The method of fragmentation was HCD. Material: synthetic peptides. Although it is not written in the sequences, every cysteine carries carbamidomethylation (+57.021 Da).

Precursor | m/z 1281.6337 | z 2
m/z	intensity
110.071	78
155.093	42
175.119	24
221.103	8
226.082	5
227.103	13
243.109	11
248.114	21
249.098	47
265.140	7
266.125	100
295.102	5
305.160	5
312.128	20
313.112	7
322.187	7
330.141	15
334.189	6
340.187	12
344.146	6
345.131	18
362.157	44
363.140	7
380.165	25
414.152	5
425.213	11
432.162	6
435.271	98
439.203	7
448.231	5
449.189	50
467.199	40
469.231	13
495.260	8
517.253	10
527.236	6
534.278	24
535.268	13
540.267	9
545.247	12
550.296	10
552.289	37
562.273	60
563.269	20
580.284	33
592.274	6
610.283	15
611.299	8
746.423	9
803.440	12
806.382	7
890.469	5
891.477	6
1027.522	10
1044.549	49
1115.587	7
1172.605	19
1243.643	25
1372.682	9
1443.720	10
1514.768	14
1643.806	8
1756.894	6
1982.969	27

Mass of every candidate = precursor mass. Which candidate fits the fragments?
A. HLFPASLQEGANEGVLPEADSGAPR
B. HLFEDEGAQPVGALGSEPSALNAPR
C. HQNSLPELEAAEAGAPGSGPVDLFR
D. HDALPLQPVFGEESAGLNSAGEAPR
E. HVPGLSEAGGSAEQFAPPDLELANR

C fits best. For the b and y ions, the match counts are 1 for A, 1 for B, 22 for C, 1 for D and 2 for E.

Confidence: very strong
Fragment matches:
110.071	Imm-H
175.119	y1
227.103	internal PE
243.109	internal QN
248.114	b2-H2O
249.098	b2-NH3
266.125	b2
305.160	y2-NH3
312.128	internal QNS-H2O
322.187	y2
330.141	internal QNS
340.187	internal LPE
362.157	b3-H2O
363.140	b3-NH3
380.165	b3
435.271	y3
439.203	a4
449.189	b4-H2O
467.199	b4
469.231	internal PELE
540.267	internal PELEA
550.296	y4
552.289	a5
562.273	b5-H2O
580.284	b5
611.299	internal PELEAA
746.423	y6
803.440	y7
806.382	b7
890.469	y8
891.477	y8 iso1
1027.522	y10-NH3
1044.549	y10
1115.587	y11
1172.605	y12
1243.643	y13
1372.682	y14
1443.720	y15
1514.768	y16
1643.806	y17
1756.894	y18
1982.969	y20